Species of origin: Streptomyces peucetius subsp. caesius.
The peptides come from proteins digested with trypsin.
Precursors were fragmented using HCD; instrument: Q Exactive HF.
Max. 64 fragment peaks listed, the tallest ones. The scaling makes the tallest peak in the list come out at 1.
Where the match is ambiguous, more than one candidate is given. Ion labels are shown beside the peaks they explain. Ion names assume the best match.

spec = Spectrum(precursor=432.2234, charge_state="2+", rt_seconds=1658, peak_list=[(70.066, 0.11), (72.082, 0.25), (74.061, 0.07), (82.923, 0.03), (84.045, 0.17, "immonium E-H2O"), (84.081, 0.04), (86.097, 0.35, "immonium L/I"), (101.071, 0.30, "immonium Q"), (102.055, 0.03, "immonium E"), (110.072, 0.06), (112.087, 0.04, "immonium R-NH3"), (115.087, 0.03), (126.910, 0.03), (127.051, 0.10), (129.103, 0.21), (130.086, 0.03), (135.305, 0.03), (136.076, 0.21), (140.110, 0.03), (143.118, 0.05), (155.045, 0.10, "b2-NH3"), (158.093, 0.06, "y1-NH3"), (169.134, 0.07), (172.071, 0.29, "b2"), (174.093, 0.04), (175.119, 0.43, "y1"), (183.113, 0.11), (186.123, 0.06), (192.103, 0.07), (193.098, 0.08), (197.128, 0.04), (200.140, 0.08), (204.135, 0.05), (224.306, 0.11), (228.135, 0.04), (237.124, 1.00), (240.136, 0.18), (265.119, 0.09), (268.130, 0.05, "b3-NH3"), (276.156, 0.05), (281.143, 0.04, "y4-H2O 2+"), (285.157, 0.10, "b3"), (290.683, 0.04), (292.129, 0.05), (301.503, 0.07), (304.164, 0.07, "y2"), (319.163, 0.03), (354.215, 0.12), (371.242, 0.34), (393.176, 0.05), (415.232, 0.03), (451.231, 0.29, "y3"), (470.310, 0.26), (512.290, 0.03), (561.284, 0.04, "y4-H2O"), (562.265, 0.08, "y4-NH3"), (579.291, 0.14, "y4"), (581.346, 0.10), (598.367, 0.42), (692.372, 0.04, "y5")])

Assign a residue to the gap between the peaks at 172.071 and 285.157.
A gap of 113.086 fits leucine or isoleucine (L/I), residue mass 113.084.

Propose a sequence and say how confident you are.
GNLQFER 99%

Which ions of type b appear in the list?
b2 and b3.

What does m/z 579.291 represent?
The ion y4 accounts for m/z 579.291: the last 4 residues (QFER), charge 1+.

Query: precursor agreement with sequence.
Calculated m/z 432.2221 implies an error of +2.9 ppm.

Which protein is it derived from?
AIM24 family protein (OGH68_29240, A0ABY6IDQ6), residues 48 to 54.